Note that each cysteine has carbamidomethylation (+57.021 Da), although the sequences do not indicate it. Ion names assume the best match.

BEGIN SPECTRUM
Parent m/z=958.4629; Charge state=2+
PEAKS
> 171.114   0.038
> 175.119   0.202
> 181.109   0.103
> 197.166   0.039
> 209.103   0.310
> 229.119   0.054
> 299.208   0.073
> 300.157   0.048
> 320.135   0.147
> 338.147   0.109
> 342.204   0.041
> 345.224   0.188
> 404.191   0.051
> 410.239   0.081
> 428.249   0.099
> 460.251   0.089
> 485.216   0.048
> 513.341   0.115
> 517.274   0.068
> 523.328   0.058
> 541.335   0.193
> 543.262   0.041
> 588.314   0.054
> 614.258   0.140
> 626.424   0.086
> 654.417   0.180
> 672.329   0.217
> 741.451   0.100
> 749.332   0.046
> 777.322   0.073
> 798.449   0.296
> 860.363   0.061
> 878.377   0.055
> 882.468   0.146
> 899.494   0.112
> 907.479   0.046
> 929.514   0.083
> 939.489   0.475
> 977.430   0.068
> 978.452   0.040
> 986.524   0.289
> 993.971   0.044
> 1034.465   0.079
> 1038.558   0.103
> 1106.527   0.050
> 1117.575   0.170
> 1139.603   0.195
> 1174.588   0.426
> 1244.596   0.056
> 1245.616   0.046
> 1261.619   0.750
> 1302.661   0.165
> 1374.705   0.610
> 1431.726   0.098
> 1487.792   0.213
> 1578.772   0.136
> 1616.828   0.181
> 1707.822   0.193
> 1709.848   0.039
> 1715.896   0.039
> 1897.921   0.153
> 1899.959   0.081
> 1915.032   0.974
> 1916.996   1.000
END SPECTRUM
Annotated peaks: y1 at 175.12; a2 at 181.11; b2 at 209.10; b3-H2O at 320.14; b3 at 338.15; y3 at 345.22; y4 at 460.25; b4 at 485.22; b5 at 614.26; y6 at 672.33; b6 at 777.32; b7-H2O at 860.36; b7 at 878.38; y8 at 882.47; y9 at 939.49; b8 at 977.43; b9 at 1034.47; y10 at 1038.56; y11 at 1139.60; b11 at 1244.60; y12 at 1302.66; y13 at 1431.73; y14 at 1578.77; y15 at 1707.82
Proposed peptides:
1) HAEFEYTVGPIPDDLGR | 0.99
PTMs: none; Theoretical neutral mass: 1914.9112 Da; Mass error: +0.0 ppm; Intensity explained: 33%; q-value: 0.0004; Organism: Nematostella vectensis; Neutral mass: 1914.911 Da

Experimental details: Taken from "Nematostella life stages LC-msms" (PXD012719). The sample under study is from Nematostella vectensis. The digesting enzyme was trypsin. The instrument in this experiment was Q Exactive. These are deconvoluted peaks, so an ion of higher charge, the precursor included, can appear at its 1+ m/z.